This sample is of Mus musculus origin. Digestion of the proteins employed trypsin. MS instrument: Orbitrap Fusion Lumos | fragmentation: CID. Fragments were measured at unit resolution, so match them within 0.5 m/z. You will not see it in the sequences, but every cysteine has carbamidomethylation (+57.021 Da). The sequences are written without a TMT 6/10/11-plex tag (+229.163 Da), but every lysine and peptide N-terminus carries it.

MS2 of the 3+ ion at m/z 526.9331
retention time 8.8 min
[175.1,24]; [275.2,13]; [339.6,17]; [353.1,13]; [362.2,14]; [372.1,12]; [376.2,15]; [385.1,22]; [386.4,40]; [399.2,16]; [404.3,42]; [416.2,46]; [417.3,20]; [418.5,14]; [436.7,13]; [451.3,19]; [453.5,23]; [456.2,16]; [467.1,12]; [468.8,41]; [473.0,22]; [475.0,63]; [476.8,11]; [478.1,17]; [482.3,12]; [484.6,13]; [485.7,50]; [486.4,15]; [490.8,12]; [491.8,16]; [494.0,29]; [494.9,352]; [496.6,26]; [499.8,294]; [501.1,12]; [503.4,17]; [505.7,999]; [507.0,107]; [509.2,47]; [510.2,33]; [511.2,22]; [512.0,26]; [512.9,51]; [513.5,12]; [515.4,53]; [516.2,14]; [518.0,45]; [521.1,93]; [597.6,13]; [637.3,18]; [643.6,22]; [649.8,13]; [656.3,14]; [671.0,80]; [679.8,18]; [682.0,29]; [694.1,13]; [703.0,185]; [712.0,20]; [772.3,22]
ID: RQEEEEAM(ox)RR 0.98
Modified residues: oxidation on M8
Molecular formula: C59[13C]4H108N21[15N]O23S
Mass error: -0.5 ppm
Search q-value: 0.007
Protein's organism: Mus musculus
Residues whose order the peaks leave open: Q2-E3, E5-R9
Peak labels: 175.1 y1+ | 404.3 y6++ | 468.8 y7++ | 386.4 b1+ | 772.3 b4+ | 703.0 b9++ | 507.0 b6-H2O++ | 521.1 parent-H2O+++